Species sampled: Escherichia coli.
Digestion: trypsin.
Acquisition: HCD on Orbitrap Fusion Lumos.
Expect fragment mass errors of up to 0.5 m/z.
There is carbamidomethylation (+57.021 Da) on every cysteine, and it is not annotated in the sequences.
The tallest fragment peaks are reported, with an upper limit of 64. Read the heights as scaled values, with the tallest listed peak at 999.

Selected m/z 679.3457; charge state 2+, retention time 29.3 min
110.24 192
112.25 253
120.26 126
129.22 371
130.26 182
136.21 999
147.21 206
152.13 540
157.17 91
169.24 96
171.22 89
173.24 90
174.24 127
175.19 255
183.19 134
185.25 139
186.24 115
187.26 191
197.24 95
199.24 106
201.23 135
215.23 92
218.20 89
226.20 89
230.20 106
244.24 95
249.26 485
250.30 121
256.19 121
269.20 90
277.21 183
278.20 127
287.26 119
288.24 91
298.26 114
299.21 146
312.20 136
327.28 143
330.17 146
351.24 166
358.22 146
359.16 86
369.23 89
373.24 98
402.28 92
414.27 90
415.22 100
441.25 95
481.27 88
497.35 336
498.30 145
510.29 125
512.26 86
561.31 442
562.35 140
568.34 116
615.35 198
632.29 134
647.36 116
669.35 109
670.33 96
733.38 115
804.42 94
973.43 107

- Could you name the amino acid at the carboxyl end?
  Lysine, symbol K.

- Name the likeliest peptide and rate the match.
  #1 IYYNATAPLM[Oxidation]GK | 99%

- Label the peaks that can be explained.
  129.22  y1-H2O
136.21  immonium Y
147.21  y1
249.26  a2
277.21  b2
351.24  y3
561.31  y5
562.35  y5 13C
615.35  y6-NH3
632.29  y6
733.38  y7
804.42  y8

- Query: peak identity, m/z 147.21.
  m/z 147.21 is assigned as y1, that is, the last residue (K), charge 1+.

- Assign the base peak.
  The peak at m/z 136.21 is the ion immonium Y, which here means the immonium ion of tyrosine.

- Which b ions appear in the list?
  b2.